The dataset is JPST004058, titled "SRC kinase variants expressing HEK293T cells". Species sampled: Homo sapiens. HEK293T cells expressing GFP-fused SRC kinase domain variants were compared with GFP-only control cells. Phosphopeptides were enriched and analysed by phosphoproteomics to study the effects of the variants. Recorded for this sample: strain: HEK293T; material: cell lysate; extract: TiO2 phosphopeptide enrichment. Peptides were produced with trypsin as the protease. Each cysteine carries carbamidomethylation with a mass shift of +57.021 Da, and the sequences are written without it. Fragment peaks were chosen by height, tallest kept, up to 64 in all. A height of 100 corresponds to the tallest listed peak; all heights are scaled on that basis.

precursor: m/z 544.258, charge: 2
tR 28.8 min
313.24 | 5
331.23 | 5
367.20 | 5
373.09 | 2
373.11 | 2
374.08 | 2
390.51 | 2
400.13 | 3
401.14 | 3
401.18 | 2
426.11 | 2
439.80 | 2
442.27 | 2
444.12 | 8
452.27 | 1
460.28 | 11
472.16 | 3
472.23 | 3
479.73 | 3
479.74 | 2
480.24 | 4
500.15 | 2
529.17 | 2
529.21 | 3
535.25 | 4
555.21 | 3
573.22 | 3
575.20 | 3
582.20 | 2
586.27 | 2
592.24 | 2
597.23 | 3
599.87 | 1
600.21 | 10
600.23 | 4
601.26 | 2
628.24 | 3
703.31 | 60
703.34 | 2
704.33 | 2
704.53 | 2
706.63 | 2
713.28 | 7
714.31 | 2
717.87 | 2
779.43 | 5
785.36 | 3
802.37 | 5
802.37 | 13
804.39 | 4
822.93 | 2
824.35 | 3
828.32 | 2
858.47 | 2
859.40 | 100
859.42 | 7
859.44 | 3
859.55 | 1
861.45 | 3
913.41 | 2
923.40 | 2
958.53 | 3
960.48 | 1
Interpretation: EVGVY[Phospho]EALK
P(correct): 99%
Close rivals: none
PTMs: phosphorylation on Y5; Elemental formula: C46H75N10O18P; Bonds covered: 7 of 8; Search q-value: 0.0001; Taxon: Homo sapiens; Precursor neutral mass: 1086.501 Da; Stretches of unproven order: L8-K9
Matched peaks: y3 331.23 | b4-H2O 367.20 | GVY[Phospho] internal 400.13 | y4-H2O 442.27 | Y[Phospho]EA internal 444.12 | y4 460.28 | y8^2 479.74 | GVY[Phospho]E internal 529.17 | parent-H2O^2 535.25 | b5 628.24 | y5 703.31 | y6 802.37 | b7 828.32 | y7 859.40 | b8-H2O 923.40